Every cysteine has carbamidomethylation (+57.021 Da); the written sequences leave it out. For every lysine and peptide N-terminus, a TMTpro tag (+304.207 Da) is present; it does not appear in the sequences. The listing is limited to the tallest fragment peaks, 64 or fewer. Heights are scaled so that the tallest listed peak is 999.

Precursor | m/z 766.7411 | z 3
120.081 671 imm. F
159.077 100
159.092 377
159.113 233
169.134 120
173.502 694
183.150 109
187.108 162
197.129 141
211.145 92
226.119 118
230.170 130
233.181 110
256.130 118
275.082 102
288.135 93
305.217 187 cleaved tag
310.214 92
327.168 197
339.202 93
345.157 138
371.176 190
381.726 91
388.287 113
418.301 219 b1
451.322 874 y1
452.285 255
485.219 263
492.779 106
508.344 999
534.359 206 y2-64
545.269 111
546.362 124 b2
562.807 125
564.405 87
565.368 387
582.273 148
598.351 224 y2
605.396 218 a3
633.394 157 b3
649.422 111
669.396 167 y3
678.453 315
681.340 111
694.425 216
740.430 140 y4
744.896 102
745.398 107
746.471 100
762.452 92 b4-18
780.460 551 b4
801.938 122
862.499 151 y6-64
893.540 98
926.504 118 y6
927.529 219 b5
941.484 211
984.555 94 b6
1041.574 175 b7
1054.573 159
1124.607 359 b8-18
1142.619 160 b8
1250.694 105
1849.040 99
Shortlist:
* LQSFFGGTVMGEAAM[Oxidation]K 0.99
Formula: C90[13C]14H166N20[15N]4O29S2 | Calculated monoisotopic mass: 2297.2045 Da | Precursor mass error: -1.3 ppm | Matched intensity: 39% | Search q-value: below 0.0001 | Source protein: Integrin alpha-3 (Itga3, Q62470) | Organism: Mus musculus | Order taken from the database: V9-M10, G11-E12

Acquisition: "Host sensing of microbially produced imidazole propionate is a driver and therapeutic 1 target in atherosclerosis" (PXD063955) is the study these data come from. The sample analysed here came from Mus musculus. Cells lysed in 2% SDS/TCEP buffer with protease and phosphatase inhibitors, boiled, clarified; protein digested and analysed by LC-MS/MS on an Orbitrap Fusion, likely isobaric-labelled multiplexes with peptide fractions. The proteins were cleaved with trypsin. For these measurements the instrument was Orbitrap Fusion and fragmentation was done by HCD.